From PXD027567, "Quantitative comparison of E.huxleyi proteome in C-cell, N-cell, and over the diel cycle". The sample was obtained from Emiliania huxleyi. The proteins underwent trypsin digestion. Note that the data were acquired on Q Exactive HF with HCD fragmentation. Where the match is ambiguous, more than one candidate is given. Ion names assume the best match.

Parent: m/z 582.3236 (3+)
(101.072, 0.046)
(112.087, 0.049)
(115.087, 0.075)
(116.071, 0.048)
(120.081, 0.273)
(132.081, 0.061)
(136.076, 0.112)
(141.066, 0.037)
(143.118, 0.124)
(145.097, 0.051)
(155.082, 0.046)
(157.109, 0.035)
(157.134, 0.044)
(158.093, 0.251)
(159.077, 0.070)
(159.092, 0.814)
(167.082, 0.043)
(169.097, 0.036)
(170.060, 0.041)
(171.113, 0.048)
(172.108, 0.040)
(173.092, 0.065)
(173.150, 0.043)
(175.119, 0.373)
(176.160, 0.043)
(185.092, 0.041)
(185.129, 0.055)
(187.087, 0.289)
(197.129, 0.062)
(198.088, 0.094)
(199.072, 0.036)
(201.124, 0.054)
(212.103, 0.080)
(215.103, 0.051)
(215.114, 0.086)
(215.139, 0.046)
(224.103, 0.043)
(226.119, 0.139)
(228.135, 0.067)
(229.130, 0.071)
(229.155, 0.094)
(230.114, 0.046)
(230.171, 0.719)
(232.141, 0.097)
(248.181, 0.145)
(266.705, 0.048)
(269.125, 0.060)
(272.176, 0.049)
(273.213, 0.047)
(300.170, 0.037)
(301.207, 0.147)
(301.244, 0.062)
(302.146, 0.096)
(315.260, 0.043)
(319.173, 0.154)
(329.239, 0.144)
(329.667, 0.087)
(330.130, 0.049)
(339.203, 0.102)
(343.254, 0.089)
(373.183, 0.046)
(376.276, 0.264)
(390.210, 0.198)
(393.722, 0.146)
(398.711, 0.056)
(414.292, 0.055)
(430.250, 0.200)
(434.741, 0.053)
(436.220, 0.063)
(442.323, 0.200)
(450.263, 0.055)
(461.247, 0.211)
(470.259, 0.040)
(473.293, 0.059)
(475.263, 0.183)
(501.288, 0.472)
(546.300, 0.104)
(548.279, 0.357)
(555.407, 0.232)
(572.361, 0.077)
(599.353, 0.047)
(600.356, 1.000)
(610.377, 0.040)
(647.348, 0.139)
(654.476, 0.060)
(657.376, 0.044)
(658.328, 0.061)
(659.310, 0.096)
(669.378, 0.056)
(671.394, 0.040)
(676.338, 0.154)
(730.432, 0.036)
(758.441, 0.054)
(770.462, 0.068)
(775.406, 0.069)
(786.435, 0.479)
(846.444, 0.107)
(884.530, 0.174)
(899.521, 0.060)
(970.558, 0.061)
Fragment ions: y1 +R (175.12), y2 +G (232.14), y3 +S (319.17), y4 +A (390.21), y5 +A (461.25), y6 +S (548.28), y7 +Q (676.34), y8 +V (775.41), y9 +A (846.44), b1 +(tmt)-A (301.21), b2 +E (430.25), b3 +A (501.29), b4 +V (600.36), b5 +W (786.44), b6 +L (899.52), b7 +A (970.56), y1-H2O (157.11), y1-NH3 (158.09), y2-NH3 (215.11), y3-NH3 (302.15), y4-NH3 (373.18), y7-H2O (658.33), y7-NH3 (659.31), y7-H2O²⁺ (329.67), a1 (273.21), a3 (473.29), a4 (572.36), a5 (758.44), SA-H2O internal (141.07), AV-CO internal (143.12), LA-CO internal (157.13), SA internal (159.08), AV internal (171.11), LA internal (185.13), SAA-H2O internal (212.10), VQ internal (228.14), SAA internal (230.11), WL-CO internal (272.18), WL internal (300.17), imm. Q (101.07), imm. R-NH3 (112.09), imm. W (159.09), whole tag (230.17)
Top hit: (tmt)-AEAVWLAVQSAASGR [secure, 99%]
Modified residues: a TMT 6/10/11-plex tag on the N-terminus; Molecular formula: C74[13C]4H126N21[15N]O23; Theoretical neutral mass: 1743.9471 Da; Mass error: +1.1 ppm; Cleavages seen: 14 of 14; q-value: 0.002; Protein match: Guanylate-binding protein N-terminal domain-containing protein (EHUX00137_LOCUS37742, A0A7S3TFN0); Precursor neutral mass: 1743.949 Da; Order not shown by the fragments: none